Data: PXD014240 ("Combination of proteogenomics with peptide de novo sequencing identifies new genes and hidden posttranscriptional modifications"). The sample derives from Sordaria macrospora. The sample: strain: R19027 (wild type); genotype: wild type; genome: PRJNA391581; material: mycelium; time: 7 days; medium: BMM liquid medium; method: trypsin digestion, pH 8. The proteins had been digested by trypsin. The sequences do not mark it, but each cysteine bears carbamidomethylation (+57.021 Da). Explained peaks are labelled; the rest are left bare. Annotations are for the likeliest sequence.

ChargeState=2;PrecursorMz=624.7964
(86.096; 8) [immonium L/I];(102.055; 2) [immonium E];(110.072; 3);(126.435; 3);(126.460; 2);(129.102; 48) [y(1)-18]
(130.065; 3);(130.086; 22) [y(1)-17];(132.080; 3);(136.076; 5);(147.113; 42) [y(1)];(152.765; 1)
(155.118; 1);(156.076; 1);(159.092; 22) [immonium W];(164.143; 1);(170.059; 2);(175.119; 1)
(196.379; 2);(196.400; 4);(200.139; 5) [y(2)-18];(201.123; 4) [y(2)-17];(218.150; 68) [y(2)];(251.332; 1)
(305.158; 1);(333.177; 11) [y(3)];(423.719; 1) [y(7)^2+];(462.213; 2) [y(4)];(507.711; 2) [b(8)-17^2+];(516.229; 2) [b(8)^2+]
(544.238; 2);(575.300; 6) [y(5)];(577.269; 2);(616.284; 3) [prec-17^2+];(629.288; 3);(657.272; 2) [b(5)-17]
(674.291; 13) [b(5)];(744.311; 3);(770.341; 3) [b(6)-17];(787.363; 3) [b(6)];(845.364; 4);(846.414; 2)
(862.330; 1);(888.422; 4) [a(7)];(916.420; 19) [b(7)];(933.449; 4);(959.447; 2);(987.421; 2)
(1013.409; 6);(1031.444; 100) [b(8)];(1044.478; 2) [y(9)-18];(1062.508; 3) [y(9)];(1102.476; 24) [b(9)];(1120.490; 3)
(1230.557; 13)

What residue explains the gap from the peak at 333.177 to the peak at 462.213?
The match is glutamate (E): gap 129.036, residue mass 129.043.

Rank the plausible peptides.
WTDRDLEDAK
Confidence: near certain
Could also be: -

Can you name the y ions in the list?
y1, y2, y3, y4, y5, y7 and y9.

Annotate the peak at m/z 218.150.
That peak, m/z 218.150, is y(2): the last 2 residues (AK), charge 1+.

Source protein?
Presequence protease, mitochondrial (SMACR_03968, A0A8S9A362), residues 914 to 923.

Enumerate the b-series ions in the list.
b5, b6, b7, b8 and b9.